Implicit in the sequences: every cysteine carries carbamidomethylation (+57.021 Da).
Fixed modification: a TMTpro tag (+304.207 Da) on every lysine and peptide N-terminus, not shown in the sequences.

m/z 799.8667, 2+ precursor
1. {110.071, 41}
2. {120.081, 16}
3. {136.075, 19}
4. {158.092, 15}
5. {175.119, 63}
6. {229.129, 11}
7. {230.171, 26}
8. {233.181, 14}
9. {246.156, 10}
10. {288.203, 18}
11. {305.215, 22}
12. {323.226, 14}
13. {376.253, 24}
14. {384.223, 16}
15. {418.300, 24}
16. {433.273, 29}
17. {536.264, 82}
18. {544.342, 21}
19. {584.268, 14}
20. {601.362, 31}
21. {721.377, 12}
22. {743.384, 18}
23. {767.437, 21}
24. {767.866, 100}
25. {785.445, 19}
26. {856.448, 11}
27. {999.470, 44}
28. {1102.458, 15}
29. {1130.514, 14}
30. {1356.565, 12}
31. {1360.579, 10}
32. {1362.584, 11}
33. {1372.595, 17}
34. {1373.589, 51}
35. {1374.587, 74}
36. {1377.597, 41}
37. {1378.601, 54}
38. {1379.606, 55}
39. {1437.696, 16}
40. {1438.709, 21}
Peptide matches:
1. QSNSYDMFM(ox)R (80%)
2. QSNSYDM(ox)FMR (15%)
The fragments leave the site open.
Protein: Aspartate--tRNA ligase, cytoplasmic (DARS1, P14868)
Organism: Homo sapiens
Interpreted peaks (first sequence): 120.081: imm(F), 136.075: imm(Y), 158.092: y1-NH3, 175.119: y1, 305.215: whole tag, 433.273: b1, 536.264: y4-CH4SO, 721.377: b4, 767.866: p-CH4SO(2+), 999.470: b6, 1102.458: y9-CH4SO, 1130.514: b7

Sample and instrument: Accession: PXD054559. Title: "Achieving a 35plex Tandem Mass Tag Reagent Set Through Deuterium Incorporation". organism=Homo sapiens. Experimental condition: material: cells. Proteins were digested with trypsin. Acquired with HCD fragmentation.